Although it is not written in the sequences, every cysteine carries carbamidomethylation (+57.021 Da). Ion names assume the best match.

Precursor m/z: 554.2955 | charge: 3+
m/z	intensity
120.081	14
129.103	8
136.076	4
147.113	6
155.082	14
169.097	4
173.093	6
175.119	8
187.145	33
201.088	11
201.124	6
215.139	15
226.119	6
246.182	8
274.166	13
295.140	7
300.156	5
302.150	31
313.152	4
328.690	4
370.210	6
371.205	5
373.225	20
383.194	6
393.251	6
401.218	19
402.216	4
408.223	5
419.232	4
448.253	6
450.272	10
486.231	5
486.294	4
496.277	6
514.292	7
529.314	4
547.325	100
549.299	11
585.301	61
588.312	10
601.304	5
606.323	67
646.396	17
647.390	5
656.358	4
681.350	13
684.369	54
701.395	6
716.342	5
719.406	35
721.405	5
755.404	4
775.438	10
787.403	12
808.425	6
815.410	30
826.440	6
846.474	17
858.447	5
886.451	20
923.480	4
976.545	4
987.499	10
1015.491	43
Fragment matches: imm F at 120.081; y1-H2O+ at 129.103; y1+ at 147.113; int PG at 155.082; int AE-CO at 173.093; int AE at 201.088; y2+ at 246.182; y5++ at 274.166; int AEV at 300.156; int PGF at 302.150; b3+ at 371.205; int EVPG at 383.194; y3+ at 393.251; int VPGF at 401.218; y4+ at 450.272; int DRVD at 486.231; y5+ at 547.325; b5+ at 585.301; y6+ at 646.396; b6+ at 684.369; y7+ at 775.438; b7+ at 815.410; y8+ at 846.474; a8+ at 858.447; b8+ at 886.451; a9+ at 987.499; b9+ at 1015.491
Ranking: {"VDRVDVMAEVPGFVK": 0.99}
Modifications: none
Formula: C74H121N19O22S
Mass error: -0.5 ppm
Intensity explained: 60%
Bond coverage: 11 of 14
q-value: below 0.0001
Protein: Ceramide-binding protein SVF1 (SVF1, Q4ICI6)
Protein positions: 318-332
Organism: Gibberella zeae
Order not fixed by the main ion series: V1-R3, V4-D5

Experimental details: Taxon: Fusarium graminearum. Experimental condition: extract: stress granule-enriched fraction. Digested with trypsin. The measurements were made on Q Exactive.